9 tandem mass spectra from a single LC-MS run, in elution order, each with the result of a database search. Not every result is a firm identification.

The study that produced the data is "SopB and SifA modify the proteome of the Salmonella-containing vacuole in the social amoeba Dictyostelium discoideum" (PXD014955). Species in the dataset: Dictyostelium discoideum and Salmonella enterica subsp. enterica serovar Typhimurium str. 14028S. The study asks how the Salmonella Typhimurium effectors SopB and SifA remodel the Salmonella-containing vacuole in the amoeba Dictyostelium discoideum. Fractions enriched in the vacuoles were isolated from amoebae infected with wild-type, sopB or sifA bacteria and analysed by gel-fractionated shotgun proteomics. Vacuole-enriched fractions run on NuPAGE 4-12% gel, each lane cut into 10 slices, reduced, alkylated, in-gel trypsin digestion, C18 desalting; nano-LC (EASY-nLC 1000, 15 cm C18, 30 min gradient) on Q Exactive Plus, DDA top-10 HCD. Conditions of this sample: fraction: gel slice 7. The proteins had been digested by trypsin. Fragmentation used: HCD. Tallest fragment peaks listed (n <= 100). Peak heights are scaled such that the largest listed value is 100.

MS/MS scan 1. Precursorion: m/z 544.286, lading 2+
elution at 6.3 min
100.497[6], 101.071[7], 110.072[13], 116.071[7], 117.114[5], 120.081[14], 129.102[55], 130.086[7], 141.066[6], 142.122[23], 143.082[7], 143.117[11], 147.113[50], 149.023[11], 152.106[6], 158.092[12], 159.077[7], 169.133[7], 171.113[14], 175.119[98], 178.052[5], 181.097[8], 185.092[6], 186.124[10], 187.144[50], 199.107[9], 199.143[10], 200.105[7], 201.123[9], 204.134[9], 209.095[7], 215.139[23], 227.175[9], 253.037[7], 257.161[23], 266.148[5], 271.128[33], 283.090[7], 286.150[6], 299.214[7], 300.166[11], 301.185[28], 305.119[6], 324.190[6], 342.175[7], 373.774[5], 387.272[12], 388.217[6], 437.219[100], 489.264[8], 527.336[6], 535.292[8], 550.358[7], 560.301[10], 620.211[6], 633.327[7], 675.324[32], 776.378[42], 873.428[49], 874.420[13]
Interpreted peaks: y1 at 147.113; y2 at 204.134; y3 at 301.185; y4 at 388.217; y5 at 489.264; y6 at 560.301; y7 at 675.324; y8 at 776.378; y9 at 873.428; y9(2+) at 437.219; b2 at 215.139; y1-H2O at 129.102; y1-NH3 at 130.086; y2-H2O at 186.124; a2 at 187.144; TP-CO internal at 171.113; TP-H2O internal at 181.097; SP internal at 185.092; TP internal at 199.107
Top candidate: LTPTDATSPGK 99%

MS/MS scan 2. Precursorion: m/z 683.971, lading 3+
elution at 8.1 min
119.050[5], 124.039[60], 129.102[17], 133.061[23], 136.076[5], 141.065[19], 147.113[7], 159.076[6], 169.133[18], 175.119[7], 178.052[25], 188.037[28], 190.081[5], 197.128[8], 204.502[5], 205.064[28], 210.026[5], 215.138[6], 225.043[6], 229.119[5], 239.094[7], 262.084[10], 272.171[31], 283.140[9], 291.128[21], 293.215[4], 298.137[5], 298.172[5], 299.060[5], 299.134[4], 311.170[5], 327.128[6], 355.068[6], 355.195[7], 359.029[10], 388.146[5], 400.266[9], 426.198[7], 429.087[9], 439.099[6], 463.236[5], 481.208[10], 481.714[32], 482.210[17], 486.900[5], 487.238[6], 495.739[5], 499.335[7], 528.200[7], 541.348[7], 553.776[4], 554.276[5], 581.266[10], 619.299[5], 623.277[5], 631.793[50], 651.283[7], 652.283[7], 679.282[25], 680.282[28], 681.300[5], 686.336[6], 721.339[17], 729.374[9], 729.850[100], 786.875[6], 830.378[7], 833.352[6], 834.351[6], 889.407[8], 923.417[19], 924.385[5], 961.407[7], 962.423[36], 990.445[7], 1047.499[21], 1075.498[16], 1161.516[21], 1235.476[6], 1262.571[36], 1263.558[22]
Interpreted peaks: y1 at 175.119; y2 at 272.171; y3 at 400.266; y4 at 499.335; y7 at 889.407; y8(2+) at 495.739; y10 at 1161.516; y10(2+) at 581.266; y11 at 1262.571; y11(2+) at 631.793; y13(2+) at 729.850; y14(2+) at 786.875; y15(2+) at 830.378; y17(2+) at 923.417; b2 at 205.064; b3 at 262.084; y11-NH3(2+) at 623.277; y13-NH3(2+) at 721.339; b2-CH4SO at 141.065; b4-CH4SO at 327.128; b6-CH4SO at 528.200; SNP internal at 299.134; NPV internal at 311.170; PVTG internal at 355.195; GESN internal at 388.146
Top candidate: GM[Oxidation]GESNPVTGNTC[Carbamidomethyl]DN[Deamidated]VKPR 95%

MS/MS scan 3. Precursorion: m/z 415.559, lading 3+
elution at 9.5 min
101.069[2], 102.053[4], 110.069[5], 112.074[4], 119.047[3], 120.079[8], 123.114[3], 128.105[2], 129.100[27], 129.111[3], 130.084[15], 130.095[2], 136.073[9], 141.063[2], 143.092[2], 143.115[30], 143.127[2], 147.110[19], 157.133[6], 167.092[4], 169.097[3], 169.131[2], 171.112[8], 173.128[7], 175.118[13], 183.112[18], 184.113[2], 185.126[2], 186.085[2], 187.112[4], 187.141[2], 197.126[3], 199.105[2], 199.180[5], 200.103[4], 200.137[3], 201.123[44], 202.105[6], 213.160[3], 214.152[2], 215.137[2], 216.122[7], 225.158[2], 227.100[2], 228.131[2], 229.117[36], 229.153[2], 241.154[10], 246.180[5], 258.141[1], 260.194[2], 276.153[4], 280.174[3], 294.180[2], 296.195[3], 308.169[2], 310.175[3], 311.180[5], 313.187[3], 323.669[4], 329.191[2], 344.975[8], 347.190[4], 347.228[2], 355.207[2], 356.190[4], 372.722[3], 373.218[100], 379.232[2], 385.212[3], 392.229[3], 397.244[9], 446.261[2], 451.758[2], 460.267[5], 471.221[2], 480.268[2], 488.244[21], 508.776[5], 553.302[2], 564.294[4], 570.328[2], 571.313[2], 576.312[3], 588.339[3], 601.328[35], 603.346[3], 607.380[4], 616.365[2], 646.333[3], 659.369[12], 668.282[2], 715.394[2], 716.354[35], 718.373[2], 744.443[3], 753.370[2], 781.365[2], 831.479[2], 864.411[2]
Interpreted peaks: y1 at 147.110; y2 at 246.180; y3 at 347.228; y5 at 607.380; y6 at 744.443; y6(2+) at 372.722; y7 at 831.479; y8(2+) at 451.758; y9(2+) at 480.268; y10(2+) at 508.776; b2 at 229.117; y1-NH3 at 130.084; y2-NH3 at 229.153; y11-H2O(2+) at 564.294; a2 at 201.123; a3 at 258.141; GGA internal at 186.085; H immonium at 110.069; F immonium at 120.079
Top candidate: VEGGASHFLTVK 99%

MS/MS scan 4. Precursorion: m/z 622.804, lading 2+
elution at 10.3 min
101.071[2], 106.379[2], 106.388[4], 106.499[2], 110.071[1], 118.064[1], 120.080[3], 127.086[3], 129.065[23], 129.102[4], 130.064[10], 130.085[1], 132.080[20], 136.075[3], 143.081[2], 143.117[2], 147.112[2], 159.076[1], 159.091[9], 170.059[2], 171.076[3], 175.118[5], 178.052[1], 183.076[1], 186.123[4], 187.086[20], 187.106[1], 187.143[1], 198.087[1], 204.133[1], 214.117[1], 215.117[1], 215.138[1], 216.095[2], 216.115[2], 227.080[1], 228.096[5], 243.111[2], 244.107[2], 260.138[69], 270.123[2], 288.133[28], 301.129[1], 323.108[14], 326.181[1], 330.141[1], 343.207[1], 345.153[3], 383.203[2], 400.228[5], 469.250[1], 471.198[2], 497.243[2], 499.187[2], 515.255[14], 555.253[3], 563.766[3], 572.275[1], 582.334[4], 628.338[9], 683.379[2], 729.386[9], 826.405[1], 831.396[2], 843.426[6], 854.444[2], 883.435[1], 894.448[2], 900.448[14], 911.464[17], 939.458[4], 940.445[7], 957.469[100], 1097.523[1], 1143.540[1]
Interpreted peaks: y1 at 175.118; y3 at 343.207; y4 at 400.228; y5 at 515.255; y6 at 628.338; y7 at 729.386; y8 at 843.426; y9 at 900.448; y10 at 957.469; y11 at 1143.540; y11(2+) at 572.275; b2 at 288.133; b3 at 345.153; y3-NH3 at 326.181; y4-NH3 at 383.203; y5-H2O at 497.243; y8-NH3 at 826.405; y10-H2O at 939.458; y10-NH3 at 940.445; y11-NH3(2+) at 563.766; b2-H2O at 270.123; b5-NH3 at 499.187; a2 at 260.138; TL-CO internal at 187.143; NT-H2O internal at 198.087; TL internal at 215.138; NT internal at 216.095; WG internal at 244.107; WGG internal at 301.129; GGNT internal at 330.141; W immonium at 159.091
Top candidate: TWGGNTLS[Formyl]GPAR 90%

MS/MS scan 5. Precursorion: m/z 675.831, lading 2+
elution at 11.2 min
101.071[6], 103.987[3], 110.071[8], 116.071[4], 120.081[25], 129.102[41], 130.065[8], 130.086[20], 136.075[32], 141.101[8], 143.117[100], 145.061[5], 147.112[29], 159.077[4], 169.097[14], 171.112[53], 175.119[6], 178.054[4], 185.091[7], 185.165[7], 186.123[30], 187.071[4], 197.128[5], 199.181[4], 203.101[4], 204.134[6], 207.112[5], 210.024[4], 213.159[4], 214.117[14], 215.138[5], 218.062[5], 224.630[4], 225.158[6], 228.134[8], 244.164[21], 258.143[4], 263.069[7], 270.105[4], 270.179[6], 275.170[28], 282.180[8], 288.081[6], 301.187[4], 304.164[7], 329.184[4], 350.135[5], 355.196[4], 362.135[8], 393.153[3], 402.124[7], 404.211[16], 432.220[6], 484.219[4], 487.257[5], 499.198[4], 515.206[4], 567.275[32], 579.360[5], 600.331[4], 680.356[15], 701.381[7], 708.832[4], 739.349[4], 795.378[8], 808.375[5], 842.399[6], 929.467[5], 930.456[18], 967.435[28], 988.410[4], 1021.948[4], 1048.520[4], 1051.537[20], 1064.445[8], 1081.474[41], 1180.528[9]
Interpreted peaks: y1 at 147.112; y3 at 275.170; y4 at 404.211; y5 at 567.275; y6 at 680.356; y7 at 795.378; y8 at 967.435; y8(2+) at 484.219; y9 at 1081.474; y10 at 1180.528; b2 at 171.112; b3 at 270.179; y1-H2O at 129.102; y1-NH3 at 130.086; y3-NH3 at 258.143; y9-NH3 at 1064.445; a2 at 143.117; EG-CO internal at 159.077; LV-CO internal at 185.165; VN-CO internal at 186.123; EG internal at 187.071; LV internal at 213.159; VN internal at 214.117; D[Carbamidomethyl]D internal at 288.081; YEG internal at 350.135; ND[Carbamidomethyl]D internal at 402.124; ND[Carbamidomethyl]DI internal at 515.206; Y immonium at 136.075
Top candidate: GLVND[Carbamidomethyl]DIYEGAK 70% or GLVNDD[Carbamidomethyl]IYEGAK 5% or other 25%
The peaks do not settle the modification site.

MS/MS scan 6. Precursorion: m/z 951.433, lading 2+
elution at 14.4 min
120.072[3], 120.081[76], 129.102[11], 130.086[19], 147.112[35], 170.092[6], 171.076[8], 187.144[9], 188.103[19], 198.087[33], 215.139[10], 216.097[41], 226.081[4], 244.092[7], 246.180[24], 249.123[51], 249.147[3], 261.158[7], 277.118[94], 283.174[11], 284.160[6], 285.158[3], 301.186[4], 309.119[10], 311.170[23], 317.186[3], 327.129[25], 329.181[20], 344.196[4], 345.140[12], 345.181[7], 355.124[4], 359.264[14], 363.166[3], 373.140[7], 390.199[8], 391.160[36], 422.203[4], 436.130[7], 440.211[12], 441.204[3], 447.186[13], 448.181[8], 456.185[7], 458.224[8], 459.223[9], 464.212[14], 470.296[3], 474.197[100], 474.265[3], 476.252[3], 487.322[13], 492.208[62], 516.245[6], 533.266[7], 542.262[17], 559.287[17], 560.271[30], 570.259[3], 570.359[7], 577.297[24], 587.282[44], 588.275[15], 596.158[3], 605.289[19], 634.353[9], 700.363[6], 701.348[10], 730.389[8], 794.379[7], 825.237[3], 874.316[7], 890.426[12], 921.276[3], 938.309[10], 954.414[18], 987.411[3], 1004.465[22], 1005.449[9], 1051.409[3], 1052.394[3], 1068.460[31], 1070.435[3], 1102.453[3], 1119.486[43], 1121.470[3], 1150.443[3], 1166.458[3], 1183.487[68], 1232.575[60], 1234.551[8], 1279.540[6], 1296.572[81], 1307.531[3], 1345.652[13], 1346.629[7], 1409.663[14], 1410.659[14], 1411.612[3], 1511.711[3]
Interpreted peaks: y1 at 147.112; y2 at 246.180; y3 at 359.264; y4 at 487.322; y5 at 634.353; y7 at 954.414; y8 at 1068.460; y9 at 1183.487; y10 at 1296.572; y11 at 1409.663; b2 at 277.118; b3 at 391.160; b4 at 492.208; b5 at 605.289; y1-H2O at 129.102; y1-NH3 at 130.086; y4-NH3 at 470.296; y5-CH4SO at 570.359; y6-CH4SO at 730.389; y8-CH4SO at 1004.465; y9-CH4SO at 1119.486; y9-NH3 at 1166.458; y10-CH4SO at 1232.575; y10-NH3 at 1279.540; y11-CH4SO at 1345.652; b4-H2O at 474.197; b5-H2O at 587.282; b6-H2O at 700.363; b6-NH3 at 701.348; a2 at 249.123; a3 at 363.166; a4 at 464.212; a5 at 577.297; TI-CO internal at 187.144; NT-CO internal at 188.103; NT-H2O internal at 198.087; TI internal at 215.139; NT internal at 216.097; EN-H2O internal at 226.081; EN internal at 244.092; NTI-H2O internal at 311.170; ENT-H2O internal at 327.129; NTI internal at 329.181; ENT internal at 345.140; C[Carbamidomethyl]M[Oxidation]Q internal at 436.130; ENTI internal at 458.224; C[Carbamidomethyl]C[Carbamidomethyl]M[Oxidation]Q internal at 596.158; F immonium at 120.081; y11 isotope at 1410.659
Top candidate: FENTIIDNC[Carbamidomethyl]C[Carbamidomethyl]M[Oxidation]QLVK at M+1 99%

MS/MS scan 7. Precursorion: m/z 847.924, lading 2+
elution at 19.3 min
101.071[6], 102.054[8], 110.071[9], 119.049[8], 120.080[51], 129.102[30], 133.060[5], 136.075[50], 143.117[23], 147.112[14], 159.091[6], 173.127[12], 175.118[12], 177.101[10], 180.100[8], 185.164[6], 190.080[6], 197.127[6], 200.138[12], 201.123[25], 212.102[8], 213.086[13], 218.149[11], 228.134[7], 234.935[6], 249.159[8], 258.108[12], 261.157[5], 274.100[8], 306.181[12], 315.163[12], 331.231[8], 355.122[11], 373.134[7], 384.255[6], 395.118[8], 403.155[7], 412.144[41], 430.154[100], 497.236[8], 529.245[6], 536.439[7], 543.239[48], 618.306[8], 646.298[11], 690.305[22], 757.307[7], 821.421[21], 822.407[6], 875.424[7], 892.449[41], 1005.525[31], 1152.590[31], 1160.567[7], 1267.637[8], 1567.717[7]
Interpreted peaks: y1 at 147.112; y2 at 218.149; y3 at 331.231; y7 at 821.421; y8 at 892.449; y9 at 1005.525; y10 at 1152.590; b2 at 258.108; b3 at 373.134; b4 at 430.154; b5 at 543.239; b6 at 690.305; y1-H2O at 129.102; y2-H2O at 200.138; y2-NH3 at 201.123; y8-NH3 at 875.424; b3-H2O at 355.122; b4-H2O at 412.144; LF internal at 261.157; TDG internal at 274.100; Q immonium at 101.071; F immonium at 120.080
Top candidate: [Formyl]-QTDGLFLATC[Carbamidomethyl]TQIAK 90%

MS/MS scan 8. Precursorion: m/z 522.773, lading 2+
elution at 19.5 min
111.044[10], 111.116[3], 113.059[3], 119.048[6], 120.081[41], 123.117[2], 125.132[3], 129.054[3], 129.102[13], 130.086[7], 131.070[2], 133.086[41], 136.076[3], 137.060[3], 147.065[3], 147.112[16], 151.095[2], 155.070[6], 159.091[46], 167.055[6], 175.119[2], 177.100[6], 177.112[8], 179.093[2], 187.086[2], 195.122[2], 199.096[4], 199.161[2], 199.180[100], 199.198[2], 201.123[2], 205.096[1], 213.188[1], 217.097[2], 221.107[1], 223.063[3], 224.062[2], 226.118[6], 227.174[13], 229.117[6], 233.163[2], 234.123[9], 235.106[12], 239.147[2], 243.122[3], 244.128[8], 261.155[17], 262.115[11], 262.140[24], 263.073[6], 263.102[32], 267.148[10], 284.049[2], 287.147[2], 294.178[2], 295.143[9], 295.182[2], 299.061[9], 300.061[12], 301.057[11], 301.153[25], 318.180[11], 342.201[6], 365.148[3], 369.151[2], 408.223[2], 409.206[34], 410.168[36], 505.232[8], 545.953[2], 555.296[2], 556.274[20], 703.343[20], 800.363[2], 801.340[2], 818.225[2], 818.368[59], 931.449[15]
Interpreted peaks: y1 at 147.112; y2 at 262.140; y3 at 409.206; y4 at 556.274; y5 at 703.343; y6 at 818.368; y7 at 931.449; b2 at 227.174; b3 at 342.201; y1-H2O at 129.102; y1-NH3 at 130.086; y2-H2O at 244.128; y6-H2O at 800.363; y6-NH3 at 801.340; a2 at 199.180; ID-CO internal at 201.123; ID internal at 229.117; DF-CO internal at 235.106; DF internal at 263.102; FF-CO internal at 267.148; FF internal at 295.143; DFF internal at 410.168; F immonium at 120.081
Top candidate: LIDFFFDK 99%

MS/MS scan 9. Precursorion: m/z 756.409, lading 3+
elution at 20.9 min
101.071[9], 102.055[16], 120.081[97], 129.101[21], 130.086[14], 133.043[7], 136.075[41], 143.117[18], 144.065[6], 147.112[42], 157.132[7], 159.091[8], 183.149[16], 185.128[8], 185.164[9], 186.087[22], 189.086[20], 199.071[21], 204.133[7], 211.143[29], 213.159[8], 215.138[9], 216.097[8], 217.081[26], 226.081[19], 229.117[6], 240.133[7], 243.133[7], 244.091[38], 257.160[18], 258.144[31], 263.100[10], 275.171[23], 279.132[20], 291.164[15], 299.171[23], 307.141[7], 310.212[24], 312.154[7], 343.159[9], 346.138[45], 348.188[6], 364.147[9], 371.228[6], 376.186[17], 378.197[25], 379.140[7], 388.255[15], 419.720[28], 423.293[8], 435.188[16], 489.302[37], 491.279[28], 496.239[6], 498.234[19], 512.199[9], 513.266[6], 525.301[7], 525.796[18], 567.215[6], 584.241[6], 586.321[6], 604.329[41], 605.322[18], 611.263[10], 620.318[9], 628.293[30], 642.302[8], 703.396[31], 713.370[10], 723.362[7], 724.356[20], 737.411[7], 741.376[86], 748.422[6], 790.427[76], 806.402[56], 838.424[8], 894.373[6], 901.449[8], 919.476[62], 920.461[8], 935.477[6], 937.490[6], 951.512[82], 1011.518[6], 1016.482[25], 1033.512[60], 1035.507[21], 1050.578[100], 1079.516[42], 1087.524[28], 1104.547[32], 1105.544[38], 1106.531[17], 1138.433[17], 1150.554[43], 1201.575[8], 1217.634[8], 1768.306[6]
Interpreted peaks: y1 at 147.112; y2 at 275.171; y3 at 388.255; y4 at 489.302; y5 at 604.329; y6 at 703.396; y7 at 790.427; y8 at 919.476; y9 at 1033.512; y10 at 1104.547; y11 at 1217.634; b2 at 229.117; b5 at 513.266; b6 at 642.302; b7 at 741.376; b8 at 838.424; b9 at 951.512; b10 at 1050.578; y1-H2O at 129.101; y1-NH3 at 130.086; y2-H2O at 257.160; y3-NH3 at 371.228; y5-H2O at 586.321; y9-NH3 at 1016.482; y10-NH3 at 1087.524; b5-NH3 at 496.239; b7-H2O at 723.362; b7-NH3 at 724.356; a3 at 258.144; IA-CO internal at 157.132; PL-CO internal at 183.149; IA internal at 185.128; LV-CO internal at 185.164; AN internal at 186.087; ES-CO internal at 189.086; ES-H2O internal at 199.071; PL internal at 211.143; LV internal at 213.159; TL internal at 215.138; NE-CO internal at 216.097; ES internal at 217.081; NE-H2O internal at 226.081; NE internal at 244.091; IAN internal at 299.171; VPL internal at 310.212; NEV internal at 343.159; PLVI internal at 423.293; Q immonium at 101.071; E immonium at 102.055; y10 isotope at 1105.544
Top candidate: IN[Deamidated]GINEVPLVIANESVDTLQK 98%